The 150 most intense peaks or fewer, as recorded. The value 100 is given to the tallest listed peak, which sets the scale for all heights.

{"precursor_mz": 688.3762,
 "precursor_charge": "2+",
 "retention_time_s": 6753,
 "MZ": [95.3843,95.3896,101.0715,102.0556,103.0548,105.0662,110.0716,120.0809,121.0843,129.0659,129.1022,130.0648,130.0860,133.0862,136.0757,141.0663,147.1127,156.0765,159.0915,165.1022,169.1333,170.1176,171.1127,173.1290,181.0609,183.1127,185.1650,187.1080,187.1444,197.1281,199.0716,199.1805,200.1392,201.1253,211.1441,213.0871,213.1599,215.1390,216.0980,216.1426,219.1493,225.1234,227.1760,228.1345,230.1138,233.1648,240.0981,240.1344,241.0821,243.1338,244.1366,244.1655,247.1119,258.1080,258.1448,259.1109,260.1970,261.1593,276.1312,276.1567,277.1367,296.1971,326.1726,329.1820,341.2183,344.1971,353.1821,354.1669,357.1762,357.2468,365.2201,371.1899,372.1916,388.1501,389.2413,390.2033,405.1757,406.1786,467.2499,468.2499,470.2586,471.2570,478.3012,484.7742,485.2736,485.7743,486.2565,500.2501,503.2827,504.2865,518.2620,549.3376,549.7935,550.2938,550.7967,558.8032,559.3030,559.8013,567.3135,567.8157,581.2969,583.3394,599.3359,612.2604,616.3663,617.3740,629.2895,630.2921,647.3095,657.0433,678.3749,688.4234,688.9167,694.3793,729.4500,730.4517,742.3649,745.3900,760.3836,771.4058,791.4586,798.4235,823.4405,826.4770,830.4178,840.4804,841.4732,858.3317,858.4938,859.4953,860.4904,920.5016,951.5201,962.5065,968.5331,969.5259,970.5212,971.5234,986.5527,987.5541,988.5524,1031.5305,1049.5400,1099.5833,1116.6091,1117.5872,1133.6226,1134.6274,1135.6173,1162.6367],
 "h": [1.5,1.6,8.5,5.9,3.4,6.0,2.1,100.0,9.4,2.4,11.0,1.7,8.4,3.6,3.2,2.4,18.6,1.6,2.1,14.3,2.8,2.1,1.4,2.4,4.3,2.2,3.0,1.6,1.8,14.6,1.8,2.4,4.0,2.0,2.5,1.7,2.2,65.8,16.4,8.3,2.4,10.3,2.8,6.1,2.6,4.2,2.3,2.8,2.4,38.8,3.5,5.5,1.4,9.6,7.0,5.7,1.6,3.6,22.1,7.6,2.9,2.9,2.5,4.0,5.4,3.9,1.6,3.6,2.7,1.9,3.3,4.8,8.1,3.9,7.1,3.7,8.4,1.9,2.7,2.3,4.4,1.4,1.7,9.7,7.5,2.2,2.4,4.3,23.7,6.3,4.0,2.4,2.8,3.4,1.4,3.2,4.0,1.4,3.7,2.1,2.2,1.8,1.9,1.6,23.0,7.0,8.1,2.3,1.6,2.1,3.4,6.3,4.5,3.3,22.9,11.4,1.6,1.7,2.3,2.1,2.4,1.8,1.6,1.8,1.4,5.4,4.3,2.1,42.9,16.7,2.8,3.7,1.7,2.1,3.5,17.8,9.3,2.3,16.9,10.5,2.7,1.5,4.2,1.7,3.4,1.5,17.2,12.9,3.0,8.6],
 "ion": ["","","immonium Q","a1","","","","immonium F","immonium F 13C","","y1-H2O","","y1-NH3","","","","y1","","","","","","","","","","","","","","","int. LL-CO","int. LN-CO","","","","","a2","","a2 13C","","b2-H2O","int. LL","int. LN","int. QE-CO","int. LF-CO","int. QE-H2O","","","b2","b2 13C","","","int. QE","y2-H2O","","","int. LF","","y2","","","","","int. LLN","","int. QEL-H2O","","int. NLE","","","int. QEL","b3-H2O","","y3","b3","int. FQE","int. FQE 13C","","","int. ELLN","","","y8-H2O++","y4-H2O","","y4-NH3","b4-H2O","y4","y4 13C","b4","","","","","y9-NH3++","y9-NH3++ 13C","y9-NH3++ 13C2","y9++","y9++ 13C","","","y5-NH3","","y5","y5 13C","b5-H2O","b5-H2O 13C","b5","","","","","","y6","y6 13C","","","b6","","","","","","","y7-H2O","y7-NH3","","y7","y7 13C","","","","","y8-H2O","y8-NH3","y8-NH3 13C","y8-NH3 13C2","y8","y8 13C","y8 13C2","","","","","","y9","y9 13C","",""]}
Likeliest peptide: ELFQELLNLEK
Estimated confidence: confident, 99%
Close rivals: -
Modified residues: none | Formula: C63H102N14O20 | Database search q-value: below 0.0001 | Source protein: GTP-binding protein Di-Ras2 (Diras2, Q5PR73) | Protein positions: 160-170 | Precursor neutral mass: 1374.738 Da

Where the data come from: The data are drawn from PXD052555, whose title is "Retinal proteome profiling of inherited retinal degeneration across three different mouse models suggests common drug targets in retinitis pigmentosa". The sample under study is from Mus musculus. Experimental condition: material: retina; genotype: Pde6b rd10 homozygous; health: retinitis pigmentosa model; time: postnatal day 38; setting: dark rearing to postnatal day 28, then cyclic light rearing for 9 days; sex: male. Digest: trypsin. MS/MS on Q Exactive, fragmentation by HCD.